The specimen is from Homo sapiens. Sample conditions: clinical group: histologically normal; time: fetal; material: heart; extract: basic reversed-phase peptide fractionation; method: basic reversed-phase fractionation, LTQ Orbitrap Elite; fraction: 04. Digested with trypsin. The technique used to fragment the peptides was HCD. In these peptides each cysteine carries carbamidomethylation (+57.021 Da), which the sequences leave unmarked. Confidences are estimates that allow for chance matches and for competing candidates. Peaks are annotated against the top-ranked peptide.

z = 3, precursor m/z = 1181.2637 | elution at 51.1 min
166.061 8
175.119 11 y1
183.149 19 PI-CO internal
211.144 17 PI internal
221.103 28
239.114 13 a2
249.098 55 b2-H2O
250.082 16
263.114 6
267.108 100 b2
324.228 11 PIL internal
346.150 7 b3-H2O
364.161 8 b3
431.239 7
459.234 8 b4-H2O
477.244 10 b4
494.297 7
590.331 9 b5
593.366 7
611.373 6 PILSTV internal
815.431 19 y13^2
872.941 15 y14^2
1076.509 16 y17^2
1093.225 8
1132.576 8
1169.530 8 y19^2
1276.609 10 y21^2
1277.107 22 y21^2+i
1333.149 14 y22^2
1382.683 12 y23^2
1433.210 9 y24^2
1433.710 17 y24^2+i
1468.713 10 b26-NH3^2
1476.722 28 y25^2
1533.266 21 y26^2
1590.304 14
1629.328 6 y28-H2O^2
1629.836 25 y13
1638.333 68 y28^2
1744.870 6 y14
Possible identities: {"EHPILSTVITIADEYDDKQPLTSKEEEERR": 0.90}
Calculated mass: 3540.7584 Da
Explained intensity: 84%
From protein: Sodium/calcium exchanger 1 (SLC8A1, P32418)
Location: 668-697
Protein's organism: Homo sapiens
Precursor neutral mass: 3540.769 Da